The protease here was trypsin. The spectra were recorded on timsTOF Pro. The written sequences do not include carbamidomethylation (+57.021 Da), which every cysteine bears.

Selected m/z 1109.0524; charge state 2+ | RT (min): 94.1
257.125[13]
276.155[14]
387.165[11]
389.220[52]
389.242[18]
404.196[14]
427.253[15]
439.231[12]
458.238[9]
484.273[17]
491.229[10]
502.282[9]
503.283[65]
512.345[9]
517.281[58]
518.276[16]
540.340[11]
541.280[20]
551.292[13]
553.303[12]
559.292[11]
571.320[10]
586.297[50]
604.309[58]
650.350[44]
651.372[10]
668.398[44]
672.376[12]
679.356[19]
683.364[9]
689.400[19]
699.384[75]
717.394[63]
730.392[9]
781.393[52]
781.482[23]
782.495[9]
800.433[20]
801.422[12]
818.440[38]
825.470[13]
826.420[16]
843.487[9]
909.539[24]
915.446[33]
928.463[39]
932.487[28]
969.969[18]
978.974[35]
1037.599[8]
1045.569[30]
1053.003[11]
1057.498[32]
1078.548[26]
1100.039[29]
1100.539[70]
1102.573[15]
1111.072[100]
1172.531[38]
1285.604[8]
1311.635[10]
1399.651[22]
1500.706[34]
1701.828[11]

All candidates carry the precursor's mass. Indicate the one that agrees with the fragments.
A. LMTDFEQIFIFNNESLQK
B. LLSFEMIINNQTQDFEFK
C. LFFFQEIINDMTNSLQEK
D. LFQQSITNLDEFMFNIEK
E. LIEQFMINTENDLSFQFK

Answer: D
Ion types: b and y; matched: 0 for A, 0 for B, 3 for C, 19 for D and 1 for E.

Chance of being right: 0.99
Peak annotations:
internal QQ	257.125
y2	276.155
b3	389.220
y3	389.242
internal FQQ	404.196
internal FQQS	491.229
y4	503.283
b4	517.281
b5-H2O	586.297
b5	604.309
y5	650.350
a6	689.400
b6-H2O	699.384
b6	717.394
y6	781.393
b7-H2O	800.433
b7-NH3	801.422
b7	818.440
y7	928.463
b8	932.487
y16-H2O(2+)	969.969
y16(2+)	978.974
b9	1045.569
y8	1057.498
prec-H2O(2+)	1100.039
prec-NH3(2+)	1100.539
y9	1172.531
y10	1285.604
y11	1399.651
y12	1500.706